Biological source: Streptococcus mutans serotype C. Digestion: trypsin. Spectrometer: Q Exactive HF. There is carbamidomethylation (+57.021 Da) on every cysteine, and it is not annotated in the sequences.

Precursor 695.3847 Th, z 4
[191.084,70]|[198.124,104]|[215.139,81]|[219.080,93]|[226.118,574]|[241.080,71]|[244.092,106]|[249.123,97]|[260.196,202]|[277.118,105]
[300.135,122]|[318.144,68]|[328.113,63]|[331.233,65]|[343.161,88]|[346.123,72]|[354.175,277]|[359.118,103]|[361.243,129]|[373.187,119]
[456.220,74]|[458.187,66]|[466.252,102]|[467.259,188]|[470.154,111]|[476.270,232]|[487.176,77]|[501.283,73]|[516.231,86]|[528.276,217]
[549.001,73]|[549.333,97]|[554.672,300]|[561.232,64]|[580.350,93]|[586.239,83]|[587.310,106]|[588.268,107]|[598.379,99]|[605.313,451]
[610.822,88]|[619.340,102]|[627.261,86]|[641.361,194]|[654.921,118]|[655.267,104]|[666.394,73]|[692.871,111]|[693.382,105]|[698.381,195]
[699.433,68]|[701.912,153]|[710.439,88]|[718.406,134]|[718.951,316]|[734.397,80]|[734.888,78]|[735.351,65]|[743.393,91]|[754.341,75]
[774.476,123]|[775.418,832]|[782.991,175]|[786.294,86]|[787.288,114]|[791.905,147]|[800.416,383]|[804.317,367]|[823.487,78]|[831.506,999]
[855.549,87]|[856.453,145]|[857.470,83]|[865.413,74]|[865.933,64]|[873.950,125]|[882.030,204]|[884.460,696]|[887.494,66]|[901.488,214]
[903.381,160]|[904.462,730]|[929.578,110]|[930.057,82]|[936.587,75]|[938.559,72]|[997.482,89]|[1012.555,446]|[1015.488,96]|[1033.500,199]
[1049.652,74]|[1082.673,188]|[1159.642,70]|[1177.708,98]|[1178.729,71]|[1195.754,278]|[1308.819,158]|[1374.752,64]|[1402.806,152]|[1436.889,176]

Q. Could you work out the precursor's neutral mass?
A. 2777.510 Da, calculated as (m/z − 1.00728) × 4.

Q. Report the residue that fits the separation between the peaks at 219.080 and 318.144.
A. The residue matching the gap of 99.064 is valine (V), residue mass 99.068.

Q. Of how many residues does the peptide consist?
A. 25 residues long.

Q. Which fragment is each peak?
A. 191.08 -> a2+, 219.08 -> b2+, 260.20 -> y2+, 300.14 -> b3-H2O+, 318.14 -> b3+, 331.23 -> y3+, 343.16 -> internal VQD, 354.18 -> internal PQQ, 359.12 -> internal DNE, 458.19 -> internal DNEV, 467.26 -> internal PQQI, 487.18 -> internal QDNE, 554.67 -> y15+++, 561.23 -> b5+, 598.38 -> y11++, 654.92 -> y12++, 699.43 -> y7+, 710.44 -> y13-NH3++, 718.95 -> y13++, 774.48 -> y14-NH3++, 787.29 -> b7-NH3+, 804.32 -> b7+, 831.51 -> y15++, 855.55 -> y8+, 882.03 -> y16++, 903.38 -> b8+, 929.58 -> y17-H2O++, 930.06 -> y17-NH3++, 938.56 -> y17++, 1082.67 -> y10+, 1178.73 -> y11-NH3+, 1195.75 -> y11+, 1308.82 -> y12+, 1436.89 -> y13+

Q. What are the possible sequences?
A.
  MSVQDNEVLTPQQIINIRPVTAAIK 99%
Probable second peptide in the scan: LREELGWKPQFTNFEEGLEDTIK (4+), giving 361.24 -> y3+, 476.27 -> y4+, 528.28 -> b4+, 605.31 -> y5+, 641.36 -> b5+, 698.38 -> b6+, 775.42 -> y7+, 884.46 -> b7+, 904.46 -> y8+, 1012.56 -> b8+, 1033.50 -> y9+